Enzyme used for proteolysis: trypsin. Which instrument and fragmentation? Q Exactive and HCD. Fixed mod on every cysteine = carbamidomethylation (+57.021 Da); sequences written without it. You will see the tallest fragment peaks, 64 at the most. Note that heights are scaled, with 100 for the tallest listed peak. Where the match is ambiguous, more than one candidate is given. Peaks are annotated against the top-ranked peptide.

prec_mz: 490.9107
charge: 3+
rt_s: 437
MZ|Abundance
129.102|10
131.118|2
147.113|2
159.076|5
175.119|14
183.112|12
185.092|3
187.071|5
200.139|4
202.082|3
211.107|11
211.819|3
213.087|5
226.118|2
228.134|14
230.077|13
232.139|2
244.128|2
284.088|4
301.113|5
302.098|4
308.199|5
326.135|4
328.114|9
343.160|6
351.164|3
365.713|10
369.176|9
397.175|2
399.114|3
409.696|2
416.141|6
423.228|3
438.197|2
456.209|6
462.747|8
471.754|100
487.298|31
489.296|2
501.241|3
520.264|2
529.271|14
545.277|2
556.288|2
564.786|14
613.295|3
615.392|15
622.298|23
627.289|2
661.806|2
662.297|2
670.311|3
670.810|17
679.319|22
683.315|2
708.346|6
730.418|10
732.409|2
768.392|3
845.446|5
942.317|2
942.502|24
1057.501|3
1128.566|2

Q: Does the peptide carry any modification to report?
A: Negative.

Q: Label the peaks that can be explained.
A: 175.119 -> y1 | 487.298 -> y4 | 615.392 -> y5 | 308.199 -> y5²⁺ | 730.418 -> y6 | 365.713 -> y6²⁺ | 845.446 -> y7 | 423.228 -> y7²⁺ | 942.502 -> y8 | 471.754 -> y8²⁺ | 529.271 -> y9²⁺ | 1128.566 -> y10 | 564.786 -> y10²⁺ | 622.298 -> y11²⁺ | 679.319 -> y12²⁺ | 228.134 -> b2 | 343.160 -> b3 | 462.747 -> y8-H2O²⁺ | 520.264 -> y9-H2O²⁺ | 613.295 -> y11-H2O²⁺ | 670.311 -> y12-H2O²⁺ | 670.810 -> y12-NH3²⁺ | 211.107 -> b2-NH3 | 326.135 -> b3-NH3 | 397.175 -> b4-NH3 | 200.139 -> a2 | 159.076 -> internal DA-CO | 185.092 -> internal PS | 187.071 -> internal DA | 202.082 -> internal ND-CO | 213.087 -> internal DP | 230.077 -> internal ND | 244.128 -> internal DK | 301.113 -> internal NDA | 302.098 -> internal DAD | 328.114 -> internal DPD | 416.141 -> internal NDAD | 456.209 -> internal PDDK

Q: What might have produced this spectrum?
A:
#1 LNDADPDDKPSKR (confident)